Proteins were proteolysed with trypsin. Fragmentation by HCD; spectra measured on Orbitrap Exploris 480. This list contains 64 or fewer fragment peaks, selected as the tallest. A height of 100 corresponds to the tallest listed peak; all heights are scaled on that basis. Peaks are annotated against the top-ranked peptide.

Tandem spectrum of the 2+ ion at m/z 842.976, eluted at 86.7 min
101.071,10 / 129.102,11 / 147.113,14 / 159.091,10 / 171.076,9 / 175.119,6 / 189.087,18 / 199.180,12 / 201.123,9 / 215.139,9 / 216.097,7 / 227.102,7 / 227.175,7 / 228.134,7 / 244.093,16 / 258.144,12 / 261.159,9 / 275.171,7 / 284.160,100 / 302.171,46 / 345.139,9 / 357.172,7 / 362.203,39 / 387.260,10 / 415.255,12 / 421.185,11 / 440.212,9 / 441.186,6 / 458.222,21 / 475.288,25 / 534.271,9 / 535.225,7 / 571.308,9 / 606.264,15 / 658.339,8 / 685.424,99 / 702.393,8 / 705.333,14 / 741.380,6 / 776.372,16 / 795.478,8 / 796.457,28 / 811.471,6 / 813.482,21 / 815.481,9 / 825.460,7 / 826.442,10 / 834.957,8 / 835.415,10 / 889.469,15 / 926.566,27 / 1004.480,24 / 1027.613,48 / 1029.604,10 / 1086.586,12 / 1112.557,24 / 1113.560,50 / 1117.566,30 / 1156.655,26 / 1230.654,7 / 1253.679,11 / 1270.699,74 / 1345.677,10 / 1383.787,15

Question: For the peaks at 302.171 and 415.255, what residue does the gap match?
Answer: Between the peaks lies a gap of 113.084, matching leucine or isoleucine (L/I), for which the residue mass is 113.084.

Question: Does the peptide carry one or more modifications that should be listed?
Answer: No, none.

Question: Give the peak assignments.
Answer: 147.113 -> y1; 275.171 -> y2; 362.203 -> y3; 475.288 -> y4; 685.424 -> y6; 813.482 -> y7; 926.566 -> y8; 1027.613 -> y9; 1156.655 -> y10; 1270.699 -> y11; 1383.787 -> y12; 189.087 -> b2; 302.171 -> b3; 415.255 -> b4; 658.339 -> b6; 129.102 -> y1-H2O; 258.144 -> y2-NH3; 795.478 -> y7-H2O; 796.457 -> y7-NH3; 1253.679 -> y11-NH3; 171.076 -> b2-H2O; 284.160 -> b3-H2O; 741.380 -> b7-H2O; 387.260 -> a4; 199.180 -> int(LI-CO); 201.123 -> int(LS); 215.139 -> int(TL); 216.097 -> int(SQ); 227.175 -> int(LI); 228.134 -> int(IN); 244.093 -> int(NE); 345.139 -> int(NET); 458.222 -> int(INET); 101.071 -> imm. Q

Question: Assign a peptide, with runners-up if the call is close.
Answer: STLINETLQPILSQK
Certainty: 99%
Alternatives: none

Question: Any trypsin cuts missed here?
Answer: No missed sites.

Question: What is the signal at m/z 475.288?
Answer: Peak at m/z 475.288, assigned y4: the last 4 residues (LSQK), charge 1+.

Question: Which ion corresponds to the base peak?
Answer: For m/z 284.160, the assignment is b3-H2O: the first 3 residues (STL), charge 1+ after loss of water.

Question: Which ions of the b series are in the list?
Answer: b2, b3, b4 and b6.